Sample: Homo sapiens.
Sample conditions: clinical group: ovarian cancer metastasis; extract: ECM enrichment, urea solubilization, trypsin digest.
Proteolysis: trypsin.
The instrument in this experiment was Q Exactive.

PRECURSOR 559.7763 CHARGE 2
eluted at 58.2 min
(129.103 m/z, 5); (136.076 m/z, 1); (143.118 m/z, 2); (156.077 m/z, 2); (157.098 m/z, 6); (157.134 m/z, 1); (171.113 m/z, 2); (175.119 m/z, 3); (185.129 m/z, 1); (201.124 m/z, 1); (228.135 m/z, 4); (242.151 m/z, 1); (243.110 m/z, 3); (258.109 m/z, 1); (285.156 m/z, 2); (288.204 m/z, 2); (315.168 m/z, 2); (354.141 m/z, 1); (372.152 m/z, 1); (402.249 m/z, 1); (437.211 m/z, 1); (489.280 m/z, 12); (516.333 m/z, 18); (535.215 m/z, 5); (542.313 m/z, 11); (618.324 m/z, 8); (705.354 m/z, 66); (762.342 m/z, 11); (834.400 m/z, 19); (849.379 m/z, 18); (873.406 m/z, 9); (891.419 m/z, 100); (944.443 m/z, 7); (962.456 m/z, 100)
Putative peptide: [Carbamyl]-LAGESESNLR
Match confidence: 80%
Annotated peaks: a1 = 129.10, b1 = 157.10, y1 = 175.12, b2 = 228.14, internal-AGE = 258.11, b3 = 285.16, y2 = 288.20, internal-SNL = 315.17, y3 = 402.25, y8-H2O 2+ = 437.21, y4 = 489.28, y5 = 618.32, y6 = 705.35, y7 = 834.40, y8-H2O = 873.41, y8 = 891.42, b9 = 944.44, y9 = 962.46